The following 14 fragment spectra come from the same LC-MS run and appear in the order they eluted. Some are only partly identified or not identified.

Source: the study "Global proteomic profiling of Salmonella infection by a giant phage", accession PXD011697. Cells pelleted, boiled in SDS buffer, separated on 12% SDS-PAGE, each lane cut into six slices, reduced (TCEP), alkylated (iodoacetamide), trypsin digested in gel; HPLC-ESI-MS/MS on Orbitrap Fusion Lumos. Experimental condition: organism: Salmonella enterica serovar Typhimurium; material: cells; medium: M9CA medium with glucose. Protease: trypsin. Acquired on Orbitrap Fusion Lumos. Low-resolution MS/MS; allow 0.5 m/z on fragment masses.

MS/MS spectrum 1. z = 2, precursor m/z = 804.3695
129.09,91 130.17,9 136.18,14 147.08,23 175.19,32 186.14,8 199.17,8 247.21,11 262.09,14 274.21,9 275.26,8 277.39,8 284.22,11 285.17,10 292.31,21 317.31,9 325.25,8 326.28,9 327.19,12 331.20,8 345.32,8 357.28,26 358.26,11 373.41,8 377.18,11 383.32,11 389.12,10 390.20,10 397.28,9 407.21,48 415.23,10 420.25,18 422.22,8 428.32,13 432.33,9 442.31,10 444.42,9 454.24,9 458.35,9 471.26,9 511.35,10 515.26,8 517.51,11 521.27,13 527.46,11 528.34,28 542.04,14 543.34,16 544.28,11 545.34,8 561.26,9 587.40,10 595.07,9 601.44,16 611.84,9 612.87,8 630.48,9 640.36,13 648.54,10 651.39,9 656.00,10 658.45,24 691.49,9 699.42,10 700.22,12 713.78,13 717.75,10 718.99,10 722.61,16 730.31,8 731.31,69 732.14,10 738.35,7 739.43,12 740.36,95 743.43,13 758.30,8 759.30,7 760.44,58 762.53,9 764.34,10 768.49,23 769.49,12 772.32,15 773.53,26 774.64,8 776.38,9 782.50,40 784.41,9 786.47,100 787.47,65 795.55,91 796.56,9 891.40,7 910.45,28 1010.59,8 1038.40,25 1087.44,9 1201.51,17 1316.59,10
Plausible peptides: no reliable match
Precursor neutral mass: 1606.724 Da

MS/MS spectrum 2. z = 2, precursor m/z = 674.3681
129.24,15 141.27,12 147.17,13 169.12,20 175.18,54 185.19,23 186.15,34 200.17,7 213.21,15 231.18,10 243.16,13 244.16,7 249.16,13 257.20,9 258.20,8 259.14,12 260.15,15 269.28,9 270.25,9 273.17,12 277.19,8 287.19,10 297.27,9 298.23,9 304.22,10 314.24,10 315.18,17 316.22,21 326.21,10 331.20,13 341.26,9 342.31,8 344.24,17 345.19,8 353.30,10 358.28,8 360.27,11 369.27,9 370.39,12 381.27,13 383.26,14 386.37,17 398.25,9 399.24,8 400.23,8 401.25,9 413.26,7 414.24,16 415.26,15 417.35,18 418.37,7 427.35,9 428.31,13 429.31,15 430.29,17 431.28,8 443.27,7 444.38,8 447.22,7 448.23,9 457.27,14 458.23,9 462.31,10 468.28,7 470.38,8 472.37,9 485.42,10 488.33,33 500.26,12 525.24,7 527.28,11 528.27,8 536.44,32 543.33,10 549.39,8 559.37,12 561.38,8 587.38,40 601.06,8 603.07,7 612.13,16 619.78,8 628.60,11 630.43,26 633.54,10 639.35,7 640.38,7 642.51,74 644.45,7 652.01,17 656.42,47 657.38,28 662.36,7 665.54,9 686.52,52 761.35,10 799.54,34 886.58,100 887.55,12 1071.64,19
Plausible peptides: {"M[Oxidation]EK[Carbamidomethyl]SIVVAIER": "75%"}
Precursor neutral mass: 1346.722 Da
Fragment assignments: 175.18 y1, 249.16 a2, 259.14 b2-18, 277.19 b2, 287.19 y2-17, 304.22 y2, 417.35 y3, 462.31 b3, 470.38 y4-18, 488.33 y4, 536.44 y9^2+, 549.39 b4, 587.38 y5, 601.06 y10^2+, 644.45 b5-18, 662.36 b5, 665.54 prec-18^2+, 686.52 y6, 761.35 b6, 799.54 y7, 886.58 y8, 887.55 y8 M+1, 1071.64 y9

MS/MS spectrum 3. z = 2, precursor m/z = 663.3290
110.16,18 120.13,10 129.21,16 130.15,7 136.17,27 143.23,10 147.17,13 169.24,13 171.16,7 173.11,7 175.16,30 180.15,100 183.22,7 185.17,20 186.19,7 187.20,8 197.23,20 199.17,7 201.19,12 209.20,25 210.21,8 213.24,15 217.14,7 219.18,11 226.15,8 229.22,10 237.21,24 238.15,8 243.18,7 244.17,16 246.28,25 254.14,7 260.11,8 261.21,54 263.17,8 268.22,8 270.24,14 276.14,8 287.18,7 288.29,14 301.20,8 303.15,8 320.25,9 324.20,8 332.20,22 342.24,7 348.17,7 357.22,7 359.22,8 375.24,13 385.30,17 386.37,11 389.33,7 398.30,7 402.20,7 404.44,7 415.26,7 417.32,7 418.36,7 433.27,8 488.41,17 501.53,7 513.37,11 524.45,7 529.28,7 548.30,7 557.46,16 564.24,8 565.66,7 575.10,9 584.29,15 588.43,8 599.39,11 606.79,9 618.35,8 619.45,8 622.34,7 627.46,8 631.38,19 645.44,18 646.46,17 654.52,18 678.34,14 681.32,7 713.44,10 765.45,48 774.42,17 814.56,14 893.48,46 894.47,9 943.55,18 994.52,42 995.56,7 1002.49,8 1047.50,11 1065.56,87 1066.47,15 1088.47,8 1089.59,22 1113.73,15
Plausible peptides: {"LM[Oxidation]ATQSW[Trp->Kynurenin]LEAR": "90%"}
Modified residues: oxidation on M2 and oxidation to kynurenine on W7
Elemental formula: C56H92N16O19S
Explained intensity: 35%
Backbone bonds with an ion: 10 of 10
Precursor neutral mass: 1324.643 Da
Fragment assignments: 175.16 y1, 243.18 b2-18, 246.28 y2, 261.21 b2, 332.20 b3, 357.22 y3-18, 375.24 y3, 415.26 b4-18, 433.27 b4, 488.41 y4, 606.79 y10^2+, 631.38 b6-17, 654.52 prec-18^2+, 678.34 y5, 765.45 y6, 893.48 y7, 894.47 y7 M+1, 994.52 y8, 995.56 y8 M+1, 1065.56 y9, 1066.47 y9 M+1

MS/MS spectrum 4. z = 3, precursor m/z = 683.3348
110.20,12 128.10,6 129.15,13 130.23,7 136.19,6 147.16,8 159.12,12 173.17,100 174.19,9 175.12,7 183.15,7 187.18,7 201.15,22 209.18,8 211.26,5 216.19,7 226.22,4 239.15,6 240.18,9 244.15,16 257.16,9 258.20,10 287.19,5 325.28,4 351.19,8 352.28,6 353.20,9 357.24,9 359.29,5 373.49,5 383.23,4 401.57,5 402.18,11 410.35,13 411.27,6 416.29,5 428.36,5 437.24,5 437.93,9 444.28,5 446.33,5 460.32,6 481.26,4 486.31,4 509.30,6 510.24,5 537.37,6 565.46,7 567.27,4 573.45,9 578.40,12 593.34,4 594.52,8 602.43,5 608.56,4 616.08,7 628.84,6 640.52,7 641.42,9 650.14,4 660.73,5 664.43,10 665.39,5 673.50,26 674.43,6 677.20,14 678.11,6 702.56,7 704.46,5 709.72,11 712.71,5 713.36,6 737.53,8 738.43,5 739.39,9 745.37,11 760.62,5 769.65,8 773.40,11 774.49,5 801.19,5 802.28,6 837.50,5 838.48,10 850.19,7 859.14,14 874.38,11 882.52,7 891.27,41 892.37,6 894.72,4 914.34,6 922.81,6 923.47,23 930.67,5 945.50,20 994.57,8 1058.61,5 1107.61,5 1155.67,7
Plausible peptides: {"EGTHDSHGAPLGDAEIALTR with an M+1 precursor": "99%"}
Modified residues: none
Elemental formula: C85H135N27O32
Explained intensity: 21%
Backbone bonds with an ion: 8 of 19
Precursor neutral mass: 2046.983 Da (M+1 peak)
Fragment assignments: 110.20 immonium H, 159.12 a2, 187.18 b2, 258.20 y2-18, 460.32 y4, 573.45 y5, 578.40 y11^2+, 664.43 b14-18^2+, 673.50 b14^2+, 677.20 prec-18^3+, 745.37 y15-18^2+, 773.40 y7, 774.49 y7 M+1, 874.38 b9-18, 945.50 y9, 1058.61 y10, 1155.67 y11

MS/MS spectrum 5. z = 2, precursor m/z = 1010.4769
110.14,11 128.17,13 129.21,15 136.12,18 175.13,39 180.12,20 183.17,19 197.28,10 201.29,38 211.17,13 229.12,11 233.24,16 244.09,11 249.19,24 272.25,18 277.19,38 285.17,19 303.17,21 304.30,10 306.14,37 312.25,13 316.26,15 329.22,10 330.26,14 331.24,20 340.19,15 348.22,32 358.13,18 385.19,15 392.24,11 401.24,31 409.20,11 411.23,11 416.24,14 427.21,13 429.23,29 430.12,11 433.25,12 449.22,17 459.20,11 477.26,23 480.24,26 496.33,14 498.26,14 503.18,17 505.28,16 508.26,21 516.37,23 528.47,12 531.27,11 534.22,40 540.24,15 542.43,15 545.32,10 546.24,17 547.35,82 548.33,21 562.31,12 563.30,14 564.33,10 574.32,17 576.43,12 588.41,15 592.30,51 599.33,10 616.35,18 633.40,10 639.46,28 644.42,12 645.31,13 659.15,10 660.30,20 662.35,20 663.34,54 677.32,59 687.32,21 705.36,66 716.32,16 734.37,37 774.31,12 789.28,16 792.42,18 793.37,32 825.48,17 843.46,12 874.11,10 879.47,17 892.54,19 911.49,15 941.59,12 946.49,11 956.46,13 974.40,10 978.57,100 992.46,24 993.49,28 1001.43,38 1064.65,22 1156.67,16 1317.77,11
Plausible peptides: {"VVGDHMGM[Oxidation]LATVMN[Deamidated]GLAMR": "80%", "VVGDHM[Oxidation]GMLATVMN[Deamidated]GLAMR": "10%"}
These differ only in where the modification sits.
Precursor neutral mass: 2018.939 Da
Fragment assignments (best match): 110.14 immonium H, 175.13 y1, 306.14 y2, 480.24 a5, 508.26 b5, 547.35 y5, 548.33 y5 M+1, 645.31 y6-17, 662.35 y6, 793.37 y7, 825.48 y15^2+ or b8-18, 843.46 b8, 892.54 y8, 911.49 y17^2+, 956.46 b9, 993.49 y9, 1001.43 prec-18^2+, 1064.65 y10

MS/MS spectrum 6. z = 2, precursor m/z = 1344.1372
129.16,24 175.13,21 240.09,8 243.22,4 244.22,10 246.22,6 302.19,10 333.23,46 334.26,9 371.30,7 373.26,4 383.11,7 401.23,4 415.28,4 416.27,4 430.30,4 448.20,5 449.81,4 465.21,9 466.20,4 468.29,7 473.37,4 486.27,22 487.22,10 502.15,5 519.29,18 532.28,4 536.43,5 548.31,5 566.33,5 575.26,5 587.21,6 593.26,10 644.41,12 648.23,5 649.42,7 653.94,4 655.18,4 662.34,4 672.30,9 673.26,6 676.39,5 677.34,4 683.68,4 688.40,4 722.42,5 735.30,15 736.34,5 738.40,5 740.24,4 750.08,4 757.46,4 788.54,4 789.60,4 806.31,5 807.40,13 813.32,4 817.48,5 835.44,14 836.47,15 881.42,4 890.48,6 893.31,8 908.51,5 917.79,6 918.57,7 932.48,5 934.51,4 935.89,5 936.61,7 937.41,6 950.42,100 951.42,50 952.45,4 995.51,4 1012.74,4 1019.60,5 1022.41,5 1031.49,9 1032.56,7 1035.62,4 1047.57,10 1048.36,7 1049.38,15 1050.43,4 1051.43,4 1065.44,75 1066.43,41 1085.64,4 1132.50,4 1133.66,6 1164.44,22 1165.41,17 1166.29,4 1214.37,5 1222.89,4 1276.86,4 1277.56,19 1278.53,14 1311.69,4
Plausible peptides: {"IEKDWYTLM[Oxidation]NVIVN[Deamidated]GSASEADSAR with an M+1 precursor": "90%"}
Modified residues: oxidation on M9 and deamidation on N14
Elemental formula: C115H180N30O42S
Explained intensity: 61%
Backbone bonds with an ion: 19 of 23
Precursor neutral mass: 2686.260 Da (M+1 peak)
Fragment assignments: 175.13 y1, 243.22 b2, 246.22 y2, 333.23 y3, 371.30 b3, 430.30 y4-18, 448.20 y4, 468.29 b4-18, 486.27 b4, 519.29 y5, 644.41 a5, 648.23 y6, 672.30 b5, 735.30 y7, 736.34 y7 M+1, 806.31 y8, 807.40 a6, 817.48 b6-18, 835.44 b6, 893.31 y9, 908.51 a7, 950.42 y10, 951.42 y10 M+1, 1031.49 b8-18, 1049.38 b8, 1050.43 b8 M+1, 1065.44 y11, 1066.43 y11 M+1, 1164.44 y12, 1165.41 y12 M+1, 1277.56 y13, 1278.53 y13 M+1

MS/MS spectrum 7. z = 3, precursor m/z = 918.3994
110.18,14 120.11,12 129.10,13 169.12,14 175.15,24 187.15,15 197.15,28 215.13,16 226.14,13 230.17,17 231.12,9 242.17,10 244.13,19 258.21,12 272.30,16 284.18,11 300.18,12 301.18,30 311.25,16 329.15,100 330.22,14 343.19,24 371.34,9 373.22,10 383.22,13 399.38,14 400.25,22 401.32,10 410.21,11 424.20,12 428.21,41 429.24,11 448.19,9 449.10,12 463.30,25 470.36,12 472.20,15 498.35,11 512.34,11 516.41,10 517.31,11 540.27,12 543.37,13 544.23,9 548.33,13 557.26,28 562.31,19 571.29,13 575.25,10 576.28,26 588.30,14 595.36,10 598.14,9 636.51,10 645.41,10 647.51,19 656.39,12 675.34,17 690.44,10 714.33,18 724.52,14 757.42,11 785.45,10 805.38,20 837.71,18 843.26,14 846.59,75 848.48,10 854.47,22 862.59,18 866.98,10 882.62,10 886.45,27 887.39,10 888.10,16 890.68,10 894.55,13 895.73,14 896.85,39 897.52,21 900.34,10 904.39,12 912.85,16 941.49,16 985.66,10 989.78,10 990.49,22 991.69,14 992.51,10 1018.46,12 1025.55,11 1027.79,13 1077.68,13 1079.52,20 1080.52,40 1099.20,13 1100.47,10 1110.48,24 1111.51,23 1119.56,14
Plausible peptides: {"[Acetyl]-DGNVEFAWTPNENHDVTAGYGFDR": "85%"}
Modified residues: acetylation on the N-terminus
Elemental formula: C121H165N33O42
Explained intensity: 31%
Backbone bonds with an ion: 12 of 23
Precursor neutral mass: 2752.176 Da
Fragment assignments: 110.18 immonium H, 120.11 immonium F, 175.15 y1, 215.13 b2, 301.18 a3, 329.15 b3, 410.21 b4-18, 428.21 b4, 429.24 b4 M+1, 540.27 b5-17, 557.26 b5, 714.33 y6, 785.45 y7, 846.59 y15^2+, 886.45 y8, 887.39 y8 M+1, 896.85 y16^2+, 1025.55 y18^2+, 1099.20 y19^2+, 1100.47 y10

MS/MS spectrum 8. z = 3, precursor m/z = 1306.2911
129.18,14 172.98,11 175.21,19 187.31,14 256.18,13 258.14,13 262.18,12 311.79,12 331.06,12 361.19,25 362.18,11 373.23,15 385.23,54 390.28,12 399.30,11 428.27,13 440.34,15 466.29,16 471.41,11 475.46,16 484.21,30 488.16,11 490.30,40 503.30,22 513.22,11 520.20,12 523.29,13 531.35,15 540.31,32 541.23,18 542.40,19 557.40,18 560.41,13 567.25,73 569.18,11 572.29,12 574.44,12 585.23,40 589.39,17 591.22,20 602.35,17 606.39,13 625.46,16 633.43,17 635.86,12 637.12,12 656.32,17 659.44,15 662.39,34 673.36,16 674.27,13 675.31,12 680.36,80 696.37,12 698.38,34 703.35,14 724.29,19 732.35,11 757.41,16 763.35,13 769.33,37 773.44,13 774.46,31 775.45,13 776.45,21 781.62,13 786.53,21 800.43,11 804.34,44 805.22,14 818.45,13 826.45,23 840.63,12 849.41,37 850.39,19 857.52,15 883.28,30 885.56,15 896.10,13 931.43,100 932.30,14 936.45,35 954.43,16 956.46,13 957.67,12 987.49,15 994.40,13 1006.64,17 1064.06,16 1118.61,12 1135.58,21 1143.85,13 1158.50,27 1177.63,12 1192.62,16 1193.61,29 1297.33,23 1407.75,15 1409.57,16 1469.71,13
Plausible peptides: {"RLDNFGTPEYSEPGSGGFVGDTLLVN[Deamidated]GAQSPYVEVSR with an M+1 precursor": "90%"}
Modified residues: deamidation on N26
Elemental formula: C172H259N45O60
Explained intensity: 23%
Backbone bonds with an ion: 15 of 36
Precursor neutral mass: 3915.851 Da (M+1 peak)
Fragment assignments: 129.18 a1, 175.21 y1, 262.18 y2, 361.19 y3, 385.23 b3, 490.30 y4, 572.29 y5-17, 589.39 y5, 703.35 b6, 804.34 b7, 805.22 b7 M+1, 849.41 y7, 850.39 y7 M+1, 936.45 y8, 956.46 b18^2+, 1135.58 y10, 1192.62 y11, 1193.61 b10, 1409.57 b12

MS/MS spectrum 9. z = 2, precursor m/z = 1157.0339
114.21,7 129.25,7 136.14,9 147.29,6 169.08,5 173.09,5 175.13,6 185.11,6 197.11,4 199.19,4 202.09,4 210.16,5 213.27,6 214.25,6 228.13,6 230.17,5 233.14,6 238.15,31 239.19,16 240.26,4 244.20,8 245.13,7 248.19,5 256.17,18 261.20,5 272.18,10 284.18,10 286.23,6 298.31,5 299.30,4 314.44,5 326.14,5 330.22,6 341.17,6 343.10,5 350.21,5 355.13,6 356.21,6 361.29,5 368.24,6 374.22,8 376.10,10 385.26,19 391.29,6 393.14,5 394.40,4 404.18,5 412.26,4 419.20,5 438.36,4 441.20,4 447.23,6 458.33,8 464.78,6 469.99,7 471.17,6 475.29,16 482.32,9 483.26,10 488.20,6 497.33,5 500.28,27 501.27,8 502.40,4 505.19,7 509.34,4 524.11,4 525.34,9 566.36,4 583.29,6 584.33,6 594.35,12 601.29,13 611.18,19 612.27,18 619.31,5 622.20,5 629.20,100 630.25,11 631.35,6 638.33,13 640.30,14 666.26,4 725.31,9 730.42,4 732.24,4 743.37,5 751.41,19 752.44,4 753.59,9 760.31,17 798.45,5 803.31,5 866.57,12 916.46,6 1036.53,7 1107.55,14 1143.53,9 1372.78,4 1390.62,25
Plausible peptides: {"[Acetyl]-VNEDEMYPGEAGIDIYNLTK": "85%"}
Modified residues: acetylation on the N-terminus
Elemental formula: C101H153N23O37S
Explained intensity: 51%
Backbone bonds with an ion: 14 of 19
Precursor neutral mass: 2312.053 Da
Fragment assignments: 136.14 immonium Y, 228.13 a2, 230.17 y2-18, 238.15 b2-18, 248.19 y2, 256.17 b2, 361.29 y3, 368.24 b3-17, 385.26 b3, 458.33 y4-17, 475.29 y4, 482.32 b4-18, 483.26 b4-17, 500.28 b4, 501.27 b4 M+1, 601.29 a5, 611.18 b5-18, 629.20 b5, 630.25 b5 M+1, 638.33 y5, 732.24 a6, 743.37 b6-17, 751.41 y6, 752.44 y6 M+1, 760.31 b6, 866.57 y7, 1036.53 y9, 1107.55 y10, 1372.78 y13-18, 1390.62 y13

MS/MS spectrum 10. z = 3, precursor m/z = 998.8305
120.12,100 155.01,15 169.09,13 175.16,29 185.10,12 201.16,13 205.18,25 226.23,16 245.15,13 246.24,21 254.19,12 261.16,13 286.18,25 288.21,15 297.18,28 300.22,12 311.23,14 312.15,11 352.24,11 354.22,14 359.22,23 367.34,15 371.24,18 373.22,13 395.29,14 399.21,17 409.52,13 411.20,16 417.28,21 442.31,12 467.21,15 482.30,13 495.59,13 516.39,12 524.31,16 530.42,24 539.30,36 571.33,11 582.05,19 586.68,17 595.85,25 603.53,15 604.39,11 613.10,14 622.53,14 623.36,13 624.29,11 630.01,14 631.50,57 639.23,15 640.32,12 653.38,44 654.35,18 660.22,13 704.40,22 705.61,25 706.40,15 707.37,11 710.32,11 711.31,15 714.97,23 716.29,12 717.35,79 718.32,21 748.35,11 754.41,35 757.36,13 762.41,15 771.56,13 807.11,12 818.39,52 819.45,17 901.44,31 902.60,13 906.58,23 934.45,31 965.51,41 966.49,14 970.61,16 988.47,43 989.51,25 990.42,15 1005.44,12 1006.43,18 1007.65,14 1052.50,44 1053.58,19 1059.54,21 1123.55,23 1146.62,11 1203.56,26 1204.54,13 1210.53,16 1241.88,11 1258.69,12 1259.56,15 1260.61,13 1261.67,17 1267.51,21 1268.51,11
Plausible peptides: {"FGFPAQN[Deamidated]IVHTESLALGSASFTPM[Oxidation]QVAR with an M+1 precursor": "45%", "FGFPAQNIVHTESLALGSASFTPM[Oxidation]QVAR with an M+2 precursor": "30%", "FGFPAQ[Deamidated]NIVHTESLALGSASFTPM[Oxidation]QVAR with an M+1 precursor": "10%"}
Either deamidation, or the instrument picked a heavier isotope.
Precursor neutral mass: 2993.470 Da (M+1 peak)
Fragment assignments (best match): 120.12 immonium F, 175.16 y1, 205.18 b2, 246.24 y2, 352.24 b3, 717.35 y6, 718.32 y6 M+1, 818.39 y7, 819.45 y7 M+1, 965.51 y8, 966.49 y8 M+1, 1052.50 y9, 1053.58 y9 M+1, 1059.54 y20^2+, 1123.55 y10, 1210.53 y11, 1267.51 y12, 1268.51 y12 M+1

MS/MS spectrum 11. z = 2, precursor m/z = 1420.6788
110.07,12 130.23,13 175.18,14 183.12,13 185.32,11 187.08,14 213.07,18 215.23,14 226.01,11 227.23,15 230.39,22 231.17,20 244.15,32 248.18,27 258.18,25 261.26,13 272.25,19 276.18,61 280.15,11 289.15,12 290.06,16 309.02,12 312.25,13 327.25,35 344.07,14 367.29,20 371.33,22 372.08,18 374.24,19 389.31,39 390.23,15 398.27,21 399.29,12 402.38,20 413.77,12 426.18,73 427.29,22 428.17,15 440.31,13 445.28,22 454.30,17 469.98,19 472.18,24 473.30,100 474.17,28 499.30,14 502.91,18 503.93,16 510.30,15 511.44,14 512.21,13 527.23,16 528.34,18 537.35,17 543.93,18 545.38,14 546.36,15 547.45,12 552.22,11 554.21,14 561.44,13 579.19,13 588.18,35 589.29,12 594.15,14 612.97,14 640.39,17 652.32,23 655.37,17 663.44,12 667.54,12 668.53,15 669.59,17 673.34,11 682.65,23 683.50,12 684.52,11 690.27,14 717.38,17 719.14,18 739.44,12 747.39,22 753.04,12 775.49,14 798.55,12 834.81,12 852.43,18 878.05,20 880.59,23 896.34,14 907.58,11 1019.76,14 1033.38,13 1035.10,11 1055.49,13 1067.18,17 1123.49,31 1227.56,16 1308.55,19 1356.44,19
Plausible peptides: {"QFITPDNVQNGVAFWNQYEDALNR with an M+1 precursor": "85%"}
Modified residues: none
Elemental formula: C127H183N35O40
Explained intensity: 27%
Backbone bonds with an ion: 11 of 23
Precursor neutral mass: 2839.343 Da (M+1 peak)
Fragment assignments: 175.18 y1, 248.18 a2, 258.18 b2-18, 276.18 b2, 289.15 y2, 371.33 b3-18, 389.31 b3, 402.38 y3, 472.18 b4-18, 473.30 y4, 474.17 y4 M+1, 588.18 y5, 589.29 y5 M+1, 717.38 y6, 798.55 b7-18, 880.59 y7, 1308.55 y10, 1356.44 y23^2+

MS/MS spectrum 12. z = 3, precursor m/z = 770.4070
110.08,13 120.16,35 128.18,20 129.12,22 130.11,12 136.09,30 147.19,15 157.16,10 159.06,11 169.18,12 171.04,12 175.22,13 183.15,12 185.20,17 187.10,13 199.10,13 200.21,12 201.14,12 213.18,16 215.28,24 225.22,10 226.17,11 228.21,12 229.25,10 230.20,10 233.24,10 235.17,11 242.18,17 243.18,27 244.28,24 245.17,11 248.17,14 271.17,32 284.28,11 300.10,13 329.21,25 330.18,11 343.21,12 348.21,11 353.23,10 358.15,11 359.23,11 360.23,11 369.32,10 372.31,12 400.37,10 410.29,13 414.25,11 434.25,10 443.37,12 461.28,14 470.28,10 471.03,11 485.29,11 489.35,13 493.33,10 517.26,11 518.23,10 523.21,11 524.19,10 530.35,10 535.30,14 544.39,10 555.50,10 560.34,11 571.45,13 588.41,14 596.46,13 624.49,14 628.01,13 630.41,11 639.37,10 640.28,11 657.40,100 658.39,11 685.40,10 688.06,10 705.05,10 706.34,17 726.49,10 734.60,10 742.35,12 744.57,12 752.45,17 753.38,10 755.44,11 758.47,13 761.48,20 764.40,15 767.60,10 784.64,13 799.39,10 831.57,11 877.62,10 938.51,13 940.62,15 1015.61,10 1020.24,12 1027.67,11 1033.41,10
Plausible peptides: {"[Acetyl]-LDYTLKPM[Oxidation]DFSGIIPALQTK": "85%"}
Modified residues: acetylation on the N-terminus and oxidation on M8
Elemental formula: C106H169N23O32S
Explained intensity: 35%
Backbone bonds with an ion: 12 of 19
Precursor neutral mass: 2308.199 Da
Fragment assignments: 120.16 immonium F, 128.18 a1, 129.12 y1-18, 136.09 immonium Y, 147.19 y1, 243.18 a2, 248.17 y2, 271.17 b2, 434.25 b3, 489.35 y4, 517.26 b4-18, 535.30 b4, 560.34 y5, 639.37 y6-18, 657.40 y6, 658.39 y6 M+1, 685.40 b11^2+, 752.45 y7-18, 753.38 y7-18 M+1, 758.47 b6-18 or y14-18^2+, 767.60 y14^2+, 831.57 y15^2+, 938.51 y17^2+, 940.62 y9, 1020.24 y18^2+, 1027.67 y10

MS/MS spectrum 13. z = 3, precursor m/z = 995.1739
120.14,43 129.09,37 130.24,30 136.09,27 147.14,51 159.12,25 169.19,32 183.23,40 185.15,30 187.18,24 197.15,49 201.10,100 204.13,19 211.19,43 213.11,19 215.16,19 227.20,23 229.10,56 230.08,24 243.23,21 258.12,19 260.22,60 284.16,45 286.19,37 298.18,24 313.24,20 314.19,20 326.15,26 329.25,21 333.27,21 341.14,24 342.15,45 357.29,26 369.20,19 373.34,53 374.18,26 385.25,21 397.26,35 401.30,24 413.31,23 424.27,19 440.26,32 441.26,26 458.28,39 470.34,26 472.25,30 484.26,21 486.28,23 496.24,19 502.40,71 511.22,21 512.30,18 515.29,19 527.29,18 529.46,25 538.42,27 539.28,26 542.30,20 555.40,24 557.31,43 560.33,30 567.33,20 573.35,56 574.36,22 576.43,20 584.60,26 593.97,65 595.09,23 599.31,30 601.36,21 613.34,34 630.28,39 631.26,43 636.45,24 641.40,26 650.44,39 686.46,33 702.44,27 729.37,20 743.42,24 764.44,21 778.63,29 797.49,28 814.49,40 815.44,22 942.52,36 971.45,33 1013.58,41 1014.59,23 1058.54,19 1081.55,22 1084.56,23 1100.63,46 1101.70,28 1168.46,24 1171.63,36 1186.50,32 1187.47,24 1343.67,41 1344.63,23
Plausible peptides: {"[Acetyl]-SVNDVKEDEQILDIGDASAQQLAEILK": "50%"}
Precursor neutral mass: 2982.500 Da
Fragment assignments: 129.09 y1-18, 147.14 y1, 187.18 y3^2+, 201.10 a2, 229.10 b2, 243.23 y2-17, 260.22 y2, 326.15 b3-17, 373.34 y3, 458.28 b4, 502.40 y4, 555.40 y5-18, 557.31 b5, 573.35 y5, 574.36 y5 M+1, 593.97 b10^2+, 650.44 b11^2+, 686.46 y6, 764.44 b13^2+, 797.49 y7-17, 814.49 y7, 815.44 y7 M+1, 942.52 y8 or b17^2+, 1013.58 y9, 1014.59 y9 M+1, 1058.54 b9, 1100.63 y10, 1101.70 y10 M+1, 1171.63 y11, 1186.50 b10, 1187.47 b10 M+1, 1343.67 y13, 1344.63 y13 M+1

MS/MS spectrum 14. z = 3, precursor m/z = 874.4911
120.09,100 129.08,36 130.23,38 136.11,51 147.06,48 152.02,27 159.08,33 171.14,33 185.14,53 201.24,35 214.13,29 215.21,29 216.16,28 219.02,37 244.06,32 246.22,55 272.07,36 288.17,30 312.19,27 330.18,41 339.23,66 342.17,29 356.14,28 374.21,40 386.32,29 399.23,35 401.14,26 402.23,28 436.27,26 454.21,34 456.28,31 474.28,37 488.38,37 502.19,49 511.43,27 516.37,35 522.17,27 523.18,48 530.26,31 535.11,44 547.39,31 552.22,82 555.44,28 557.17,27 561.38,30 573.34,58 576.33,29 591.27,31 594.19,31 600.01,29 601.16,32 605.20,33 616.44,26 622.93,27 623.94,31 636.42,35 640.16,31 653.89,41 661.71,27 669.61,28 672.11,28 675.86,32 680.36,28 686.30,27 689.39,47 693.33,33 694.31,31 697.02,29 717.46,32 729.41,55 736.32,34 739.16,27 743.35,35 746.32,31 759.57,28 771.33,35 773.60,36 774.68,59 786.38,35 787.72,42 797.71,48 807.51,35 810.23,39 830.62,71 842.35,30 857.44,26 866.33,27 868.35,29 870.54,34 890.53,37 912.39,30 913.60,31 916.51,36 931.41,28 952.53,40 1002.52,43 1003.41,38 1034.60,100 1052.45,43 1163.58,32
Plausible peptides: {"LGANPVPLQLAIGAE[Methyl]EGFTGVVDLVK": "75%", "LGANPVPLQLAIGAEE[Methyl]GFTGVVDLVK": "10%"}
These differ only in where the modification sits.
Precursor neutral mass: 2620.451 Da
Fragment assignments (best match): 120.09 immonium F, 129.08 y1-18, 147.06 y1, 171.14 b2, 214.13 a3, 246.22 y2, 342.17 y3-17, 356.14 b4, 436.27 b5-17, 474.28 y4, 552.22 b6, 573.34 y5, 622.93 b13^2+, 680.36 y13-18^2+, 689.39 y13^2+, 729.41 y7, 774.68 y15^2+, 810.23 y16^2+, 830.62 y8, 857.44 y17-18^2+, 866.33 y17^2+, 890.53 b9, 1034.60 y10, 1163.58 y11